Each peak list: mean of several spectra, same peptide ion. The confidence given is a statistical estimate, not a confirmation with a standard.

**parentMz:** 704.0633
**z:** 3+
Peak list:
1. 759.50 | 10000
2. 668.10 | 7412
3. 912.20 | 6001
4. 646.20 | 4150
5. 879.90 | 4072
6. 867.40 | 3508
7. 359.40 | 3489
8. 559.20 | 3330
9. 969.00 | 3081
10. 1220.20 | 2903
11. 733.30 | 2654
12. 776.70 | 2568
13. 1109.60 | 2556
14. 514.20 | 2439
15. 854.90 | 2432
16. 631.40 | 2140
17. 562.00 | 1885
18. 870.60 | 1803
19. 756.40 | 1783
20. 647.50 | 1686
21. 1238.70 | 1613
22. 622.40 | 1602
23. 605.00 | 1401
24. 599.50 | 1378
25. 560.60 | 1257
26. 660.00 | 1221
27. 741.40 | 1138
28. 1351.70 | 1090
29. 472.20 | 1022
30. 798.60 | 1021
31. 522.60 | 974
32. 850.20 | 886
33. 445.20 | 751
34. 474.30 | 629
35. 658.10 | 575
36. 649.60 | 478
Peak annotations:
359.40	y3
472.20	y4
514.20	b5
559.20	y5
646.20	y6
733.30	b14²⁺ or y14-H2O²⁺
741.40	y7-H2O
756.40	b7
759.50	y7
776.70	b15²⁺
867.40	b17-H2O²⁺
870.60	b8
912.20	b18²⁺
969.00	b19²⁺
1238.70	b12
1351.70	b13
Sequences that fit: {"LDPSTLENPLASILSSIALR": "90%"}
PTMs: none; Explained intensity: 57%; Bonds covered: 11 of 19; Protein: EKC/KEOPS complex subunit cgi121 (cgi121, Q9P7J3); Species: Schizosaccharomyces pombe; Residues whose order the peaks leave open: L1-T5, L6-E7, P9-S12

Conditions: Taxonomy: Schizosaccharomyces pombe. Precursors were fragmented using CID. Fragment masses are of low resolution, good to about 0.5 m/z.